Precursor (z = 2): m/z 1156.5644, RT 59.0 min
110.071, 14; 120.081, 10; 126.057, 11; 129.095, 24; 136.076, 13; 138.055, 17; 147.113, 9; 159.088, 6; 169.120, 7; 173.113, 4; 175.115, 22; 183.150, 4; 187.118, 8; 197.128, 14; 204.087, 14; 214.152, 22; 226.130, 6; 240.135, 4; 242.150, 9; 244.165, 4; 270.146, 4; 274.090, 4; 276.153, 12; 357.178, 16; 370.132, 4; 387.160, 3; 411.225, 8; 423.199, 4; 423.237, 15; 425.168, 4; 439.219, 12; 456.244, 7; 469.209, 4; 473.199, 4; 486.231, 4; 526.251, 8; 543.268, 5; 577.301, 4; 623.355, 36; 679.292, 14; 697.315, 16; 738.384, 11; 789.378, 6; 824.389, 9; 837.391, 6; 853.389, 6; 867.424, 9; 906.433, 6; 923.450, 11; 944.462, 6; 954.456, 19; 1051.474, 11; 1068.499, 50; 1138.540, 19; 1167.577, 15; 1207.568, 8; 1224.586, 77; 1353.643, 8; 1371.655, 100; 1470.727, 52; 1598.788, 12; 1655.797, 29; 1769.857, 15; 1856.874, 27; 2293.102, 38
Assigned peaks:
423.24	y_3 +FTR
623.36	y_5 +SI
738.38	y_6 +D
867.42	y_7 +E
954.46	y_8 +S
1068.50	y_9 +N
1167.58	y_10 +V
1224.59	y_11 +G
1371.66	y_12 +F
1470.73	y_13 +V
1598.79	y_14 +Q
1655.80	y_15 +G
1769.86	y_16 +N
1856.87	y_17 +S
242.15	b_2 +QI
357.18	b_3 +D
456.24	b_4 +V
543.27	b_5 +S
1051.47	y_9-NH3
1207.57	y_11-NH3
1353.64	y_12-H2O
439.22	b_4-NH3
526.25	b_5-NH3
697.32	b_7-NH3
824.39	b_8-H2O
923.45	b_9-H2O
214.15	a_2
120.08	Imm-F
Candidates:
1. QIDVSNGQVFGVNSEDSIFTR, 99%
Modified residues: none; Share of listed intensity explained: 64%; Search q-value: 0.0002; Measured neutral mass: 2311.114 Da; Residues whose order the peaks leave open: Q1-I2, S17-I18, F19-R21

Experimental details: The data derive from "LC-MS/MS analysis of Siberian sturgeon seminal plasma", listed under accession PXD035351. The sample is from Acipenser baerii. Seminal plasma by double centrifugation, 3 kDa concentration; TCEP reduction, MMTS alkylation, trypsin digestion, HLB desalting; Evosep One with C18 column, Orbitrap Exploris 480 DDA HCD, four MS1 ranges (350-600, 600-800, 800-1400, 350-1400 m/z). Recorded for this sample: material: seminal plasma; treatment: LH-RH injection. The peptides result from digestion with trypsin. Tandem mass spectra were obtained on Orbitrap Exploris 480.